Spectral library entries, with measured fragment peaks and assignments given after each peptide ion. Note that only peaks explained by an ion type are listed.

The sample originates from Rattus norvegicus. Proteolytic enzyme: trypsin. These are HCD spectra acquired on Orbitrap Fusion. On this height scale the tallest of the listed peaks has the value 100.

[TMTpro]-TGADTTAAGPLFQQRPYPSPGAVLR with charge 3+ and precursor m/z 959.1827
155.082=7.0 = int GP
158.092=7.0 = y1-17
175.119=54.4 = y1
226.118=7.6 = int AGP
288.203=9.8 = y2
305.214=26.3 = tag ion
406.262=17.7 = b1
534.321=8.4 = b3
612.383=17.8 = y6
649.347=24.7 = b4
662.367=8.5 = y12-17^2
750.395=8.8 = b5
796.467=19.7 = y8
910.482=5.9 = b15^2
922.480=9.4 = b7
942.014=7.0 = y17^2
942.518=10.4 = y17^2 isotope
953.181=6.1 = p-18^3
977.535=7.0 = y18^2
993.516=12.7 = b8
1050.538=15.9 = b9
1056.582=46.0 = y10
1063.576=6.5 = y20^2
1064.079=13.7 = y20^2 isotope
1114.103=41.9 = y21^2
1114.603=100.0 = y21^2 isotope
1171.616=7.9 = y22^2
1172.115=16.3 = b20-18^2
1195.652=6.9 = y11-17
1235.642=8.7 = y24^2
1236.143=23.6 = b22-18^2
1451.774=7.6 = y13-17
Match confidence: confident, 99%